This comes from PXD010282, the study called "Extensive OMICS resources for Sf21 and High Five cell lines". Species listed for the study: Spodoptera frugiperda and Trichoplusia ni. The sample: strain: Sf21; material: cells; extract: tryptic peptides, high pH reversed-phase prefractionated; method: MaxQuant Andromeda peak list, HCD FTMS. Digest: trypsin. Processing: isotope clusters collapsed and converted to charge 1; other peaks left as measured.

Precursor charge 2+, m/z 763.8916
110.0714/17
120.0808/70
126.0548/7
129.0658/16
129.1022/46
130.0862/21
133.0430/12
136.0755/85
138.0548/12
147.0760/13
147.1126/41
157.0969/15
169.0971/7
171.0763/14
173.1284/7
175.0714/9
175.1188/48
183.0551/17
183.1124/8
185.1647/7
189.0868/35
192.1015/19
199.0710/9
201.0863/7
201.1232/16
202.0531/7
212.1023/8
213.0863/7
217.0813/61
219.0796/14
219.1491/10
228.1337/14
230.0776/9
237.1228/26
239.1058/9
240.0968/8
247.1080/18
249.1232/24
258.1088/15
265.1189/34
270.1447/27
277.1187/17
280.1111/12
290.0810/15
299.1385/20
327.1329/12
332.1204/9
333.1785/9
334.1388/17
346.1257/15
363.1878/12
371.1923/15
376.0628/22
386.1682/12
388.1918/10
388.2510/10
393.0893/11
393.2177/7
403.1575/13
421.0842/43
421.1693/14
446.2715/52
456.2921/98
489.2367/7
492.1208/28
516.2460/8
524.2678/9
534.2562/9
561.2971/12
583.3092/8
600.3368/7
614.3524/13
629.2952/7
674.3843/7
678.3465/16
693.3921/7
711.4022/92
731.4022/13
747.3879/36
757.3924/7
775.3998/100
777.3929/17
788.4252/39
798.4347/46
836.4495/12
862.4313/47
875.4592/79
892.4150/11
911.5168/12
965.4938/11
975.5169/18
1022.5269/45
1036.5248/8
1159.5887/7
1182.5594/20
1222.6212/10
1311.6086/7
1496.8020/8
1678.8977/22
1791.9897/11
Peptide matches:
1. YTSSLLSPPSTM[+15.9949]VK (confident, 99%)
Mods: oxidation on M12 | Monoisotopic mass: 1525.7698 Da | Precursor error: -0.8 ppm | Matched intensity: 32% | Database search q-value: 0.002 | Order not shown by the fragments: Y1-T2, S3-L5, P9-T11, M12-V13
Annotation: {"y7": 775.3998, "y7-CH4SO": 711.4022, "immonium Y": 136.0755, "y8": 862.4313, "y1-H2O": 129.1022, "y8-CH4SO": 798.4347, "y1": 147.1126, "b2": 265.1189, "a2": 237.1228, "y1-NH3": 130.0862, "b2-H2O": 247.1080, "y9": 975.5169, "b3-H2O": 334.1388, "y6": 678.3465, "b4-H2O": 421.1693, "y6-CH4SO": 614.3524, "y9-CH4SO": 911.5168, "b5-H2O": 534.2562, "internal PPSTM[+15.9949]V": 629.2952, "y7-H2O": 757.3924, "y3": 393.2177}